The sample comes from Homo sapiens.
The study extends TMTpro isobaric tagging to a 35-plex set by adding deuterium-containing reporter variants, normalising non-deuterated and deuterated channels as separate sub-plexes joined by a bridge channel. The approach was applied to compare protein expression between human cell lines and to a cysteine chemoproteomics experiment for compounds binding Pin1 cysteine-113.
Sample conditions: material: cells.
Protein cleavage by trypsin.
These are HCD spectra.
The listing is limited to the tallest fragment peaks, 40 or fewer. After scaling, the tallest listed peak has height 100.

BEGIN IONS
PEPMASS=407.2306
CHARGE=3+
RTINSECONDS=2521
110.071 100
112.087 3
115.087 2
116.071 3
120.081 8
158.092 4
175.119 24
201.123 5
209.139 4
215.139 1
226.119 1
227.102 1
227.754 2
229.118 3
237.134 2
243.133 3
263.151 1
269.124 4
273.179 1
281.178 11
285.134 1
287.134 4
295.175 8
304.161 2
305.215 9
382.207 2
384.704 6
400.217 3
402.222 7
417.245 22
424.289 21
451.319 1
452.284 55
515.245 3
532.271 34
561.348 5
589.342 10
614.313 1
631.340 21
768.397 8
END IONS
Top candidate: [+304.2071]-FHVDLER
Confidence in the match: near certain, 99%
Modifications: a TMTpro tag on the N-terminus
Bonds covered: 6 of 6
Source protein: 5-aminolevulinate synthase, non-specific, mitochondrial (ALAS1, P13196)
Position in protein: 289-295
Residues whose order the peaks leave open: none
Peak annotations: Imm-H at 110.071; b1 at 452.284; y4 at 532.271; y1 at 175.119; y3 at 417.245; y5 at 631.340; a1 at 424.289; b2 at 589.342; whole tag at 305.215; b2^2+ at 295.175; y6 at 768.397; Imm-F at 120.081; b4^2+ at 402.222; y6^2+ at 384.704; a2 at 561.348; int. DL-CO at 201.123; y2-NH3 at 287.134; y1-NH3 at 158.092; int. HV-CO at 209.139; y4-NH3 at 515.245; y3-NH3 at 400.217; int. DL at 229.118; Imm-R-NH3 at 112.087; int. LE at 243.133; int. HV at 237.134; y2 at 304.161; int. LE-CO at 215.139; y5-NH3 at 614.313